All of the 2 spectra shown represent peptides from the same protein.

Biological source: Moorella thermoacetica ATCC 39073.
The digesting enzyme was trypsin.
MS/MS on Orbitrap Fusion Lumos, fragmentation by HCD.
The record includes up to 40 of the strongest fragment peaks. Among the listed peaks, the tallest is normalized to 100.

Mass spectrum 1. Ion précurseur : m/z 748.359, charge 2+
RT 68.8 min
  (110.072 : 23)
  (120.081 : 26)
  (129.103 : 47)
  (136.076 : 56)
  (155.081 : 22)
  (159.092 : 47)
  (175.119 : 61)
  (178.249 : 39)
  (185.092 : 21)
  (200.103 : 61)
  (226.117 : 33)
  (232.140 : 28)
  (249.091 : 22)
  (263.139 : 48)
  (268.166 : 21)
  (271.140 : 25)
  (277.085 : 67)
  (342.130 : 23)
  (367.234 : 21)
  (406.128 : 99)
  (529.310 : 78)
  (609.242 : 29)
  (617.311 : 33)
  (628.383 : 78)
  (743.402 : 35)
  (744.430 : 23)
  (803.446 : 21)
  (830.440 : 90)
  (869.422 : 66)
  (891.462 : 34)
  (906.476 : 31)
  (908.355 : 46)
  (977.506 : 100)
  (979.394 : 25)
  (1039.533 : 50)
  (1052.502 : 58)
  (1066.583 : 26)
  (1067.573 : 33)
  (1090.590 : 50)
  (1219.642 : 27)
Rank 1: M[Oxidation]EELFSDVPASVR, 0.99
Assigned peaks:
  (110.072 : 23) = ?
  (120.081 : 26) = immonium F
  (129.103 : 47) = ?
  (136.076 : 56) = ?
  (155.081 : 22) = ?
  (159.092 : 47) = ?
  (175.119 : 61) = y1
  (178.249 : 39) = ?
  (185.092 : 21) = ?
  (200.103 : 61) = ?
  (226.117 : 33) = ?
  (232.140 : 28) = ?
  (249.091 : 22) = a2
  (263.139 : 48) = ?
  (268.166 : 21) = int. VPA
  (271.140 : 25) = ?
  (277.085 : 67) = b2
  (342.130 : 23) = b3-CH4SO
  (367.234 : 21) = ?
  (406.128 : 99) = b3
  (529.310 : 78) = y5
  (609.242 : 29) = ?
  (617.311 : 33) = ?
  (628.383 : 78) = y6
  (743.402 : 35) = y7
  (744.430 : 23) = ?
  (803.446 : 21) = ?
  (830.440 : 90) = y8
  (869.422 : 66) = ?
  (891.462 : 34) = ?
  (906.476 : 31) = ?
  (908.355 : 46) = ?
  (977.506 : 100) = y9
  (979.394 : 25) = ?
  (1039.533 : 50) = ?
  (1052.502 : 58) = ?
  (1066.583 : 26) = ?
  (1067.573 : 33) = ?
  (1090.590 : 50) = y10
  (1219.642 : 27) = y11

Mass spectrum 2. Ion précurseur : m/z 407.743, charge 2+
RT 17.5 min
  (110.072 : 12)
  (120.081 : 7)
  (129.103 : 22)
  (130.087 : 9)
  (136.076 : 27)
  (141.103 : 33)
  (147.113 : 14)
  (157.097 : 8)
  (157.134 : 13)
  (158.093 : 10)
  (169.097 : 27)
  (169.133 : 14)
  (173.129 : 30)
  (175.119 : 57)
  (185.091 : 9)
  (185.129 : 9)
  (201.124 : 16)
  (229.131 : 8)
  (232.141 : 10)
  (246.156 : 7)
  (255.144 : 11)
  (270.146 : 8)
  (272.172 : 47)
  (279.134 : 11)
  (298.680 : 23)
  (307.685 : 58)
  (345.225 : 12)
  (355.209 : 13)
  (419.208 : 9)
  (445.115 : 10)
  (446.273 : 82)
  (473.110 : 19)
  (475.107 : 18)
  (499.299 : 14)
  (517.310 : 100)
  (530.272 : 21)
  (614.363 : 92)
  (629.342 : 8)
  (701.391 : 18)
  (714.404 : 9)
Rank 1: LSPATVAR, 0.99
Assigned peaks:
  (110.072 : 12) = ?
  (120.081 : 7) = ?
  (129.103 : 22) = ?
  (130.087 : 9) = ?
  (136.076 : 27) = ?
  (141.103 : 33) = int. PA-CO
  (147.113 : 14) = ?
  (157.097 : 8) = int. SP-CO
  (157.134 : 13) = ?
  (158.093 : 10) = y1-NH3
  (169.097 : 27) = int. PA
  (169.133 : 14) = ?
  (173.129 : 30) = a2
  (175.119 : 57) = y1
  (185.091 : 9) = int. SP
  (185.129 : 9) = ?
  (201.124 : 16) = b2
  (229.131 : 8) = y2-NH3
  (232.141 : 10) = ?
  (246.156 : 7) = y2
  (255.144 : 11) = ?
  (270.146 : 8) = int. PAT
  (272.172 : 47) = ?
  (279.134 : 11) = ?
  (298.680 : 23) = y6-H2O²⁺
  (307.685 : 58) = y6²⁺
  (345.225 : 12) = y3
  (355.209 : 13) = ?
  (419.208 : 9) = ?
  (445.115 : 10) = ?
  (446.273 : 82) = y4
  (473.110 : 19) = ?
  (475.107 : 18) = ?
  (499.299 : 14) = y5-H2O
  (517.310 : 100) = y5
  (530.272 : 21) = ?
  (614.363 : 92) = y6
  (629.342 : 8) = ?
  (701.391 : 18) = y7
  (714.404 : 9) = ?

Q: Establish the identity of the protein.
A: Probable glycine dehydrogenase (decarboxylating) subunit 1 (gcvPA, Q2RH48).

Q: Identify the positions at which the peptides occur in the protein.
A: MEELFSDVPASVR (23-35), LSPATVAR (388-395).

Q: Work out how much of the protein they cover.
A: Of 444 residues, they cover 21 (5%).